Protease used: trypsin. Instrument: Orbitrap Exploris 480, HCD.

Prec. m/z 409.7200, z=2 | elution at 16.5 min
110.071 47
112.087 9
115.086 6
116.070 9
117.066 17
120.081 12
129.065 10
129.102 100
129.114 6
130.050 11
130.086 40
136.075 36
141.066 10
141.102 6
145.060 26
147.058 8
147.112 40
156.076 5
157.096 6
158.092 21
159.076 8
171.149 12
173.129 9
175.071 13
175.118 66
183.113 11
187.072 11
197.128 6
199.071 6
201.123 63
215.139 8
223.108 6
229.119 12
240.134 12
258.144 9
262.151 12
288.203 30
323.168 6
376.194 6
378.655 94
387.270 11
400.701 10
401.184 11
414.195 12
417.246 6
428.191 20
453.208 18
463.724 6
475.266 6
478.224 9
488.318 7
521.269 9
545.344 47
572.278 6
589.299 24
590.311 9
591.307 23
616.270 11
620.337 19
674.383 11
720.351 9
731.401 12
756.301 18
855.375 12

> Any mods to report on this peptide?
No.

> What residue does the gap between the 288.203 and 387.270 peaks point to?
Spacing 99.067 -> valine (V), residue mass 99.068.

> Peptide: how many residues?
8 residues.

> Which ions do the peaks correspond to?
y1 +R 175.118; y2 +L 288.203; y3 +V 387.270; y4 +T 488.318; y5 +G 545.344; y6 +E 674.383; y7 +G 731.401; b2 +SG 145.060; y1-NH3 158.092; a2 117.066; GTV-H2O internal 240.134; GTV internal 258.144; R-NH3 immonium 112.087; R immonium 129.114

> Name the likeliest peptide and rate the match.
SGEGTVLR
Match confidence: 99%